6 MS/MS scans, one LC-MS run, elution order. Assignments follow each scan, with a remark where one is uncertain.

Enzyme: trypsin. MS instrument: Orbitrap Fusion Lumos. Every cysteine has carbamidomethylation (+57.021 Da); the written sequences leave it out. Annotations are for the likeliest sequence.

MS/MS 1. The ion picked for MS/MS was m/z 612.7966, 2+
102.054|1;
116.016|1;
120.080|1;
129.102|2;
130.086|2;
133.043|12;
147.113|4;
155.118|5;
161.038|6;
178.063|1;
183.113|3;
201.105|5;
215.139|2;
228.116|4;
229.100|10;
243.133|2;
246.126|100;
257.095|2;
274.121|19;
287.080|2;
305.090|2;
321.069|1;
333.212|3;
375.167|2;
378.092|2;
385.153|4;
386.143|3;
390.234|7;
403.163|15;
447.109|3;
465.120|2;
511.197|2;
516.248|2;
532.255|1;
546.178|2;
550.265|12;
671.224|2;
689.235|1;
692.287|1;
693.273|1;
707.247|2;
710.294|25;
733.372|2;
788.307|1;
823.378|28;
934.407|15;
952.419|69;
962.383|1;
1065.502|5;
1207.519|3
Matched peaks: none made
What it could be: none found

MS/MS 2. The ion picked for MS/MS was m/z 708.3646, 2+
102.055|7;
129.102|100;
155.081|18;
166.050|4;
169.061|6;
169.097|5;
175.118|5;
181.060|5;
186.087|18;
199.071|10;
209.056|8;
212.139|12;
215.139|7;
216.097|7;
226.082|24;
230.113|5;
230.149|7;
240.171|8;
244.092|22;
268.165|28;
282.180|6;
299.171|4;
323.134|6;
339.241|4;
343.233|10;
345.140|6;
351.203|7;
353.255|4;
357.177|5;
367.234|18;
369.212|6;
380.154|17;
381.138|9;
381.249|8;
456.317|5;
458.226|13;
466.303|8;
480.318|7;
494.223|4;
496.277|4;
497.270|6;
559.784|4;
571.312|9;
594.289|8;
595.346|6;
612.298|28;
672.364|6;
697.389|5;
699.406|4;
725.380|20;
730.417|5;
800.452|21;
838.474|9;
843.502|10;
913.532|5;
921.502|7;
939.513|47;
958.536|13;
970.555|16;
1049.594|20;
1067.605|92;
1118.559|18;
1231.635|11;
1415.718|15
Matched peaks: none made
What it could be: not identified

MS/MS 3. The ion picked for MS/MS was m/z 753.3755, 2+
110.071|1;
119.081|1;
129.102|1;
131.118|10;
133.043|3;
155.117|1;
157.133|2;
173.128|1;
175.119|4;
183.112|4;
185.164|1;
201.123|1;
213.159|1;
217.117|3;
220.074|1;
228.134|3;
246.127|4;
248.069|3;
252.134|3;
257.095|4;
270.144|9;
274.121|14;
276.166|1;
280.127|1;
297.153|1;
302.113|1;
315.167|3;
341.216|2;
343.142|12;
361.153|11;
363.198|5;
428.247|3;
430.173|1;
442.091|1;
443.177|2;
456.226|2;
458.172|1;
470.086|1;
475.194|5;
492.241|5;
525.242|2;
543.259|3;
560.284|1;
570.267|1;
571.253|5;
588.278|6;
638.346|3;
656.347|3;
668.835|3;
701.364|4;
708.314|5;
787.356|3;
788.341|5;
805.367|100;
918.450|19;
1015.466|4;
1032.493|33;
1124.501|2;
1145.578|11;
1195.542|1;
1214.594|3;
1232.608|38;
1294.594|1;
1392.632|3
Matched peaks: none made
What it could be: no reliable match
Some peaks fit a peptide that may have been co-isolated: ICSLNLPSEESTR, charge 2, m/z 753.37; its peaks: y1 175.119, b2 274.121, y2 276.166, b3 361.153, y3 363.198, y4 492.241, b5 588.278, b6 701.364, y6 708.314, y7 805.367, y8 918.450, y9 1032.493, y10 1145.578, y11 1232.608

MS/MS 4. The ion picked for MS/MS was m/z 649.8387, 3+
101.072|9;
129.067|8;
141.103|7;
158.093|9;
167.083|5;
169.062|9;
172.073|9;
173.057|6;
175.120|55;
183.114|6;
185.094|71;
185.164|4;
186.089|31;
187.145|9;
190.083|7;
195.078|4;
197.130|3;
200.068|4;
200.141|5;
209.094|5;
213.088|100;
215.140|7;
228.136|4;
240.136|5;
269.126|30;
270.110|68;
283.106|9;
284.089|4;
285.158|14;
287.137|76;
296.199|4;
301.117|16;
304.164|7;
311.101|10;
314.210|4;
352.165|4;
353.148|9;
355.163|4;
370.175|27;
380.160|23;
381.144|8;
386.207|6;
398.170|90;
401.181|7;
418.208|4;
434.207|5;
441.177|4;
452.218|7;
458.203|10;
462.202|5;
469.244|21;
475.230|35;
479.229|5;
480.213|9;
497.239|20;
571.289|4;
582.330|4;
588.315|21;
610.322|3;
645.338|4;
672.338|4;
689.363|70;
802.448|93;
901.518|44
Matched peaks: none made
What it could be: no reliable match

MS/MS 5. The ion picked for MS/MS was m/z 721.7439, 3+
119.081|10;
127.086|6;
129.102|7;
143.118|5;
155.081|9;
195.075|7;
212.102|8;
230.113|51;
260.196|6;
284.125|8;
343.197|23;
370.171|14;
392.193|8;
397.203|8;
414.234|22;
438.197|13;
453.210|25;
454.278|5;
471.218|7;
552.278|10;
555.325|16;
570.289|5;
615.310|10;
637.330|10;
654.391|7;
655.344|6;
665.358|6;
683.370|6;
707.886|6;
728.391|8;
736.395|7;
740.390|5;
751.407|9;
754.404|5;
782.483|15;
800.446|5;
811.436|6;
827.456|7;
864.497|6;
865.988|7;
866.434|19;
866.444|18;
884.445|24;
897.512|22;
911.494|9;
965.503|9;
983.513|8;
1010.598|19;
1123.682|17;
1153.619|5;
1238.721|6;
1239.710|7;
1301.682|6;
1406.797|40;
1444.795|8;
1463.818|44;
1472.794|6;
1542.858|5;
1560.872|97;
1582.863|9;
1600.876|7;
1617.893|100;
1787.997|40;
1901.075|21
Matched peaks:
615.310  y6
728.391  y7 +L
827.456  y8 +V
414.234  y8++
911.494  b8
129.102  y1-H2O
What it could be:
1. LVKPCALEIAQIVLGPDAQK [about even, 45%]

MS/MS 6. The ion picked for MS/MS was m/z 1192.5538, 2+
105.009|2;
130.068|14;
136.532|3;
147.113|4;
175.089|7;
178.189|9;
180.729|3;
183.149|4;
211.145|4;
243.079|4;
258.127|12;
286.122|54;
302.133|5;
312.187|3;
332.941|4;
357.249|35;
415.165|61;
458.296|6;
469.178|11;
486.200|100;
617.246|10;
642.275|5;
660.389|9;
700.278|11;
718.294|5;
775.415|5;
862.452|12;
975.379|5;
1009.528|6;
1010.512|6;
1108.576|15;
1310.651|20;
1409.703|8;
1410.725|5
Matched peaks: none made
What it could be: no peptide assigned